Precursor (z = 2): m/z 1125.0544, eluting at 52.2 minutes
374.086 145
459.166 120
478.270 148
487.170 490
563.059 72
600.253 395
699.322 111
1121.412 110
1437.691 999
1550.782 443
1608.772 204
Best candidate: (+27.99)-DDDLLVLPTDAALFEDPSFK (very weak)
Identified fragments:
374.086 145 b3
459.166 120 n/a
478.270 148 y4
487.170 490 b4
563.059 72 n/a
600.253 395 b5
699.322 111 b6
1121.412 110 n/a
1437.691 999 y13
1550.782 443 y14
1608.772 204 n/a

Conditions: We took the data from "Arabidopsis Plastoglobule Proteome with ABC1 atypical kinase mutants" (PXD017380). The biological material was derived from Arabidopsis thaliana. Conditions of this sample: strain: Col-0; time: 2.5 weeks growth; medium: soil, 16 hour photoperiod. Cleavage enzyme: trypsin. Instrument for these spectra: Q Exactive.